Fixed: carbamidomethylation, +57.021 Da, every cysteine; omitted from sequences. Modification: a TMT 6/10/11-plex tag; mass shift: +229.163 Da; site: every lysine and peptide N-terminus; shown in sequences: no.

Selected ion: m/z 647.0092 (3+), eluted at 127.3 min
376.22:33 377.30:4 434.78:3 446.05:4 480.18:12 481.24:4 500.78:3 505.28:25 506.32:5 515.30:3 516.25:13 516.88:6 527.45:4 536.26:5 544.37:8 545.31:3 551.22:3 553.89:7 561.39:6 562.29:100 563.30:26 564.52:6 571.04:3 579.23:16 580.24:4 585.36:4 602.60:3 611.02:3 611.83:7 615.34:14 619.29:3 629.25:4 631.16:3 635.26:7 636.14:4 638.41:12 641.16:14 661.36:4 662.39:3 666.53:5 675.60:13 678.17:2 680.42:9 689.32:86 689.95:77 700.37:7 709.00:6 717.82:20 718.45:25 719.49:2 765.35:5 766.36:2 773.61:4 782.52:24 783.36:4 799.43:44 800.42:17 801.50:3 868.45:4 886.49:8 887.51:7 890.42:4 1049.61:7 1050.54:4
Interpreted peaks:
376.22,y1
505.28,y2
562.29,y3
661.36,y4
718.45,y5
890.42,y7
527.45,y8++
585.36,b3
799.43,b5
886.49,b6
1049.61,b7
689.32,b11++
717.82,b12++
782.52,b13++
868.45,b6-H2O
516.25,b7-H2O++
680.42,b11-H2O++
641.16,p-H2O+++
377.30,y1 isotope
506.32,y2 isotope
563.30,y3 isotope
719.49,y5 isotope
800.42,b5 isotope
1050.54,b7 isotope
Putative IDs:
1. NQLDVSYGDGVGEK (prob. 0.99)
Modifications: only the fixed ones
Chemical formula: C78[13C]8H137N19[15N]2O29
Monoisotopic mass: 1938.0100 Da
Explained intensity: 62%
Backbone bonds with an ion: 9 of 13
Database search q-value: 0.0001
Source protein: Kynurenine formamidase (Afmid, M0RC77)
Protein positions: 61-74
Taxon: Rattus norvegicus
Precursor neutral mass: 1938.006 Da
Stretches of unproven order: N1-L3, D4-V5, G8-D9

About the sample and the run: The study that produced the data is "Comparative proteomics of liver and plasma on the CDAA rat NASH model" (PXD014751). Taxon: Rattus norvegicus. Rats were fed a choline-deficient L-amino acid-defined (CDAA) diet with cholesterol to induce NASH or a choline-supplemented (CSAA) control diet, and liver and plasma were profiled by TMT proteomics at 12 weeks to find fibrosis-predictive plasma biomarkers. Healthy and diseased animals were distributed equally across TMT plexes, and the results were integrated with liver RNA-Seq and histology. Experimental condition: strain: Han Wistar (RjHan:WI); time: 12 weeks on diet; diet: CDAA and CSAA animals mixed in one TMT plex. For digestion, trypsin was used. Fragmentation: CID; instrument: Orbitrap Fusion Lumos. Low-resolution MS/MS; allow 0.5 m/z on fragment masses.